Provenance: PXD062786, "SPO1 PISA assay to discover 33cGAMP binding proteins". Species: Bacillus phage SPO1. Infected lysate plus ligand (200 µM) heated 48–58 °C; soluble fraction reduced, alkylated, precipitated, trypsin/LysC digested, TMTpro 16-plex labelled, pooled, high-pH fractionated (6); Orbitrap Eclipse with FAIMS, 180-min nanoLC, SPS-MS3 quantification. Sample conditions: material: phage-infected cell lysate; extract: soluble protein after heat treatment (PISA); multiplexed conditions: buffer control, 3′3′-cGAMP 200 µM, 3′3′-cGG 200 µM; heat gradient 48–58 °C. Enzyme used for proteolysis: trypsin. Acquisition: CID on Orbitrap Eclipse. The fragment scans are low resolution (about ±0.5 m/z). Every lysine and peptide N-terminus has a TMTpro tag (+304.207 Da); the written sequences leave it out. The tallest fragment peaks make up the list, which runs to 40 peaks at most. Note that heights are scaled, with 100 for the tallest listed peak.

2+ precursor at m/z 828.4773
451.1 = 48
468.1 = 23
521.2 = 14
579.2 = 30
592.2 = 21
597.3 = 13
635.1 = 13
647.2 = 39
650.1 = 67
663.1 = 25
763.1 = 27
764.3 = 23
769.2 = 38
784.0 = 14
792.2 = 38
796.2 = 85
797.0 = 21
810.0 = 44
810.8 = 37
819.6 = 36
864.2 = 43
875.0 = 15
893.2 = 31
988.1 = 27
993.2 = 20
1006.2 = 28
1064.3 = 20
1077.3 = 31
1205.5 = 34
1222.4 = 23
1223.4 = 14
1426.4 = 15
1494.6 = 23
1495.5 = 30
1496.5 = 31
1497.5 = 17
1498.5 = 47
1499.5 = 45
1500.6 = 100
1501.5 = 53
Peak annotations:
| m/z | ion |
|---|---|
| 451.1 | y1 |
| 521.2 | b2 |
| 579.2 | y2 |
| 592.2 | b3 |
| 635.1 | a4 |
| 650.1 | y3 |
| 663.1 | b4 |
| 763.1 | y4 |
| 792.2 | b5 |
| 819.6 | p-H2O++ |
| 864.2 | y5 |
| 893.2 | b6 |
| 993.2 | y6 |
| 1006.2 | b7 |
| 1064.3 | y7 |
| 1077.3 | b8 |
| 1205.5 | b9 |
| 1222.4 | y9 |
| 1223.4 | y9 13C |
Candidates, best first: {"Q[Deamidated]SAAETIAQK": "very strong"}
Mods: deamidation on Q1
Calculated monoisotopic mass: 1654.9387 Da
Precursor mass error: +0.8 ppm
Matched intensity: 43%
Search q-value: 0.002
Measured neutral mass: 1654.940 Da
Residues whose order the peaks leave open: none